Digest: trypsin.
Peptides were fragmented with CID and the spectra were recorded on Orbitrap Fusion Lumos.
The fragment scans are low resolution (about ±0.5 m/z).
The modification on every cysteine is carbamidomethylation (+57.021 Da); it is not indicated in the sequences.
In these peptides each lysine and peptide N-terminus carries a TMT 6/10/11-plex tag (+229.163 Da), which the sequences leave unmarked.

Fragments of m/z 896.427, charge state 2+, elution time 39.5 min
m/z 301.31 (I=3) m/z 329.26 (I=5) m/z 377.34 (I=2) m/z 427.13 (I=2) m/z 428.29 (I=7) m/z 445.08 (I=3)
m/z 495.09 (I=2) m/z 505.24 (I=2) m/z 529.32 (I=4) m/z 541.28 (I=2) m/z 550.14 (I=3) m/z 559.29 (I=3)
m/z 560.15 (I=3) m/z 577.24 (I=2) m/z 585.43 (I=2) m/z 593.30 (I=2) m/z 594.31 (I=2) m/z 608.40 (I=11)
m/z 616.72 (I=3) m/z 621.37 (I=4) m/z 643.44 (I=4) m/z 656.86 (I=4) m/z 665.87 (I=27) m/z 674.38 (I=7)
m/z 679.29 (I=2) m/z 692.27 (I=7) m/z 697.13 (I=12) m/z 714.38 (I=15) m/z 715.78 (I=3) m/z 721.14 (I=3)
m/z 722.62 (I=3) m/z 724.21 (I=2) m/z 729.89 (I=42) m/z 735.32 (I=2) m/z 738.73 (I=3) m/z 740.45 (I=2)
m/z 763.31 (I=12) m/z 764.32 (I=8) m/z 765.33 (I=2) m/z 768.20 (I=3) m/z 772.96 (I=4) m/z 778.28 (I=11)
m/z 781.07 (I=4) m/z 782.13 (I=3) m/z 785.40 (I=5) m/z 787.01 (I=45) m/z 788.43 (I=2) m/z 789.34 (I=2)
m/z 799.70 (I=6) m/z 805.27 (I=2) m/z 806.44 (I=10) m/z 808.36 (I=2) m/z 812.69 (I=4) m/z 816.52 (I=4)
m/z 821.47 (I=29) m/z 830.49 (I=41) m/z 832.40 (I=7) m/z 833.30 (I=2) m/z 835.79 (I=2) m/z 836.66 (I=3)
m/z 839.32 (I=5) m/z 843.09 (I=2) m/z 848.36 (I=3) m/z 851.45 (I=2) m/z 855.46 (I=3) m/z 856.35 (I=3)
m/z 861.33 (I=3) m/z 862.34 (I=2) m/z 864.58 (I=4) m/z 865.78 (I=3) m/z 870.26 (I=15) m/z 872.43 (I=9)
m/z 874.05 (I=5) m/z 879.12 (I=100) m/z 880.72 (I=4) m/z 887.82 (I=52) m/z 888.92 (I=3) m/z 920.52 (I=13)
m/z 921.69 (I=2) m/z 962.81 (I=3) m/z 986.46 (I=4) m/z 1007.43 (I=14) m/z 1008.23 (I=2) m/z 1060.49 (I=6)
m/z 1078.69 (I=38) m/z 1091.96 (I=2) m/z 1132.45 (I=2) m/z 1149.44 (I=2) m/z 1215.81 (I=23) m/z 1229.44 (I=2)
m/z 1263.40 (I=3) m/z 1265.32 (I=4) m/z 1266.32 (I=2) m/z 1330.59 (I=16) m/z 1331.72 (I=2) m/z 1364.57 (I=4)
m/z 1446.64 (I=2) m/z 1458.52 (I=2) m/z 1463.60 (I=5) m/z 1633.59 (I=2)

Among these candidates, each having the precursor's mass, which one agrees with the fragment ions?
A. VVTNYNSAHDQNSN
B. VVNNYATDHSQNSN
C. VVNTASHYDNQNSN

A (VVTNYNSAHDQNSN).

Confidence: 0.99
Interpreted peaks: 301.31 is a1, 329.26 is b1, 428.29 is b2, 445.08 is y4-NH3, 529.32 is b3, 559.29 is y5-H2O, 577.24 is y5, 608.40 is b9²⁺, 643.44 is b4, 665.87 is b10²⁺, 697.13 is y6-NH3, 714.38 is y6, 729.89 is b11²⁺, 785.40 is y7, 787.01 is b12²⁺, 788.43 is b5-H2O, 789.34 is b5-NH3, 806.44 is b5, 821.47 is b13-H2O²⁺, 830.49 is b13²⁺, 872.43 is y8, 887.82 is precursor-H2O²⁺, 920.52 is b6, 921.69 is b6 13C, 986.46 is y9, 1007.43 is b7, 1060.49 is b8-H2O, 1078.69 is b8, 1149.44 is y10, 1215.81 is b9, 1263.40 is y11, 1330.59 is b10, 1331.72 is b10 13C, 1364.57 is y12, 1446.64 is y13-NH3, 1463.60 is y13